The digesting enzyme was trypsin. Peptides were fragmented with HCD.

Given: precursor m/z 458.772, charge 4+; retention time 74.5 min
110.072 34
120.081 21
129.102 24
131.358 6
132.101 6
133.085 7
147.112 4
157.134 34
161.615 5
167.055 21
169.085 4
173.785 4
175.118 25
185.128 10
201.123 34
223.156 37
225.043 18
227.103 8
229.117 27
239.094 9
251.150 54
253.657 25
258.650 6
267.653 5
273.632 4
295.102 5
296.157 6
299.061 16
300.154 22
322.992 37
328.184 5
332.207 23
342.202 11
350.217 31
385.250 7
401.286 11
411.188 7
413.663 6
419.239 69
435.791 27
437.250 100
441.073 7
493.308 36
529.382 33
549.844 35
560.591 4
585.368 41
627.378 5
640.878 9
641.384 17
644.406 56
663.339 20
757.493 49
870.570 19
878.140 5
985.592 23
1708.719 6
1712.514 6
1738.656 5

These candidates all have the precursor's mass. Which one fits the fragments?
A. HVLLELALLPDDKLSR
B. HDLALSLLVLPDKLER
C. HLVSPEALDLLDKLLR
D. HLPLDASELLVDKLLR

HLVSPEALDLLDKLLR, option C.

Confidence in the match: 99%
Identified fragments:
- Imm-H, 110.072
- int. AL-CO, 157.134
- y1, 175.118
- int. AL, 185.128
- int. LD-CO, 201.123
- a2, 223.156
- int. PE, 227.103
- int. LD, 229.117
- b2, 251.150
- b5-H2O++, 258.650
- b5++, 267.653
- int. ALD, 300.154
- b3-H2O, 332.207
- int. LDL, 342.202
- b3, 350.217
- y3, 401.286
- b4-H2O, 419.239
- y7++, 435.791
- b4, 437.250
- y8++, 493.308
- y4, 529.382
- y9++, 549.844
- y10++, 585.368
- y5-NH3, 627.378
- y11-H2O++, 640.878
- y5, 644.406
- b6, 663.339
- y6, 757.493
- y7, 870.570
- y8, 985.592